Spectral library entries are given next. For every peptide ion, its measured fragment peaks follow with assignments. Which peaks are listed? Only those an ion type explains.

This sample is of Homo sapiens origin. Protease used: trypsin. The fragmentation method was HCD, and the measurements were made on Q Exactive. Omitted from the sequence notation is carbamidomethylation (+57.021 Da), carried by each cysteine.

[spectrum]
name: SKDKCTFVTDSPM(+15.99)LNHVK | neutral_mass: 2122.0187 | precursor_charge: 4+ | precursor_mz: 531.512
|m/e|Relative intensity|ion|
|---:|---:|---:|
|110.071|11|imm. H|
|120.081|37|imm. F|
|129.102|100|y1-18|
|130.086|16|y1-17|
|133.043|7|imm. C(cam)|
|147.113|27|y1|
|216.134|12|b2|
|221.128|8|b4-18^2+|
|246.181|12|y2|
|298.139|5|VTD-18 internal|
|304.114|9|TDS internal|
|316.149|5|VTD internal|
|331.162|7|b3|
|365.193|6|LNH internal|
|383.240|11|y3|
|395.732|14|y7-64^2+|
|427.731|43|y7^2+|
|434.204|12|b7^2+|
|439.248|10|y8-64^2+|
|462.244|7|y8-18^2+|
|471.247|26|y8^2+|
|483.737|8|b8^2+|
|497.283|18|y4|
|547.284|9|y10-64^2+|
|570.278|6|y10-18^2+|
|579.284|11|y10^2+|
|591.775|12|b10^2+|
|609.280|6|PM(+15.99)LNH internal|
|610.366|25|y5|
|626.287|10|b11-18^2+|
|635.292|14|b11^2+|
|693.403|14|y6-64|
|708.349|5|prec^3+|
|720.329|7|b6|
|757.399|16|y6|
|849.389|7|b7-18|
|854.453|26|y7|
|867.402|15|b7|
|941.485|12|y8|
|966.469|6|b8|
|1056.517|9|y9|
|1093.565|7|y10-64|
|1157.561|6|y10|
Est. probability: 99%